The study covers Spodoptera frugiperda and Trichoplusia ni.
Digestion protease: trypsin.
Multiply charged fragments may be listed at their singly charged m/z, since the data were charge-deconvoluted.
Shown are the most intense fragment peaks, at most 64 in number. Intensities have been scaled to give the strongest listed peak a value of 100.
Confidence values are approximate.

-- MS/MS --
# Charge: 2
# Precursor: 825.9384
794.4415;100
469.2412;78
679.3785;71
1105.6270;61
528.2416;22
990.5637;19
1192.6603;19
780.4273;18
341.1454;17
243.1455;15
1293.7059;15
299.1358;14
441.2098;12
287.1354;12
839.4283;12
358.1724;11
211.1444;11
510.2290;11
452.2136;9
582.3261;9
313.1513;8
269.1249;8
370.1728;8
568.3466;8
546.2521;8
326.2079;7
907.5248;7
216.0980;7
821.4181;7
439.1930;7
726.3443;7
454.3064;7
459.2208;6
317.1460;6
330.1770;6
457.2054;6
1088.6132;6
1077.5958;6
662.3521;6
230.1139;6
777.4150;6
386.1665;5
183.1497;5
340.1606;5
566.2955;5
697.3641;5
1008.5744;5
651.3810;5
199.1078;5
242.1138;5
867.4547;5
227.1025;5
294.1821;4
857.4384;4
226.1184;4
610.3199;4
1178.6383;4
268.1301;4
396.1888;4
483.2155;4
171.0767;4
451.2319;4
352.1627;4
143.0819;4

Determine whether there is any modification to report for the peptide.
No, none.

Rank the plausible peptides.
AASGATSPTIPENKPLP 99%

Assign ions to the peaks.
y3 = 326.21; y4 = 454.31; y5 = 568.35; y7 = 794.44; y8 = 907.52; y9 = 1008.57; y10 = 1105.63; y11 = 1192.66; y12 = 1293.71; b2 = 143.08; b3 = 230.11; b4 = 287.14; b5 = 358.17; b6 = 459.22; b7 = 546.25; b10 = 857.44; y2-18 = 211.14; y6-18 = 679.38; y7-17 = 777.42; y9-18 = 990.56; b4-18 = 269.12; b5-18 = 340.16; b6-18 = 441.21; b7-18 = 528.24; b9-18 = 726.34; b10-18 = 839.43; a5 = 330.18; internal PT = 199.11; internal ASG = 216.10; internal PE = 227.10; internal NK = 243.15; internal SGAT = 317.15; internal PEN = 341.15; internal PENK = 469.24; internal PENKP = 566.30

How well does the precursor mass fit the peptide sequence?
We calculate m/z 825.9385, so the error is -0.1 ppm.

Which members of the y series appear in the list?
y3, y4, y5, y7, y8, y9, y10, y11 and y12.

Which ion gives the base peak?
m/z 794.4415 is labelled y7, which refers to the last 7 residues (PENKPLP), charge 1+.